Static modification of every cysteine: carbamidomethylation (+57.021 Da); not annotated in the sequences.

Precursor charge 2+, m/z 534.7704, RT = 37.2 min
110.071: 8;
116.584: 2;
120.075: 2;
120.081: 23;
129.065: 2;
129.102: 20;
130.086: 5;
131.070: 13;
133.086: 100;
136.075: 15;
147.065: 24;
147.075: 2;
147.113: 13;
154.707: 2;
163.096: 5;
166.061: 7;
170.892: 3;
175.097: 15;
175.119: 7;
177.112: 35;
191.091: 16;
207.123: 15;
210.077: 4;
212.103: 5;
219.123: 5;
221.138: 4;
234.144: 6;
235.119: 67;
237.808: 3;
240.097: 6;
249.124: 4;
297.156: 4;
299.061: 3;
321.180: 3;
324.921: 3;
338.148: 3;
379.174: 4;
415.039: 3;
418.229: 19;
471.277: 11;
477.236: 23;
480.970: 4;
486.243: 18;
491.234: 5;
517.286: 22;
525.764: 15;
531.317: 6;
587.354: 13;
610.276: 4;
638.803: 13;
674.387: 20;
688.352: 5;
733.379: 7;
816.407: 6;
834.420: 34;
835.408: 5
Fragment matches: 110.071: imm(H), 129.102: y1-H2O, 130.086: y1-NH3, 147.113: y1, 207.123: a2, 234.144: y2, 235.119: b2, 321.180: y3, 418.229: y4, 477.236: y9-H2O 2+, 486.243: y9 2+, 525.764: precursor-H2O 2+, 531.317: y5, 733.379: y7, 816.407: y8-H2O, 834.420: y8
Match: PHTSDLPSSK [99%]
Formula: C45H73N13O17
Precursor mass error: +1.4 ppm
Explained intensity: 38%
Taxon: Homo sapiens
Measured neutral mass: 1067.526 Da
Residues the ladder does not order: S4-D5

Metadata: Material from Homo sapiens was analysed. Fragmentation mode: HCD.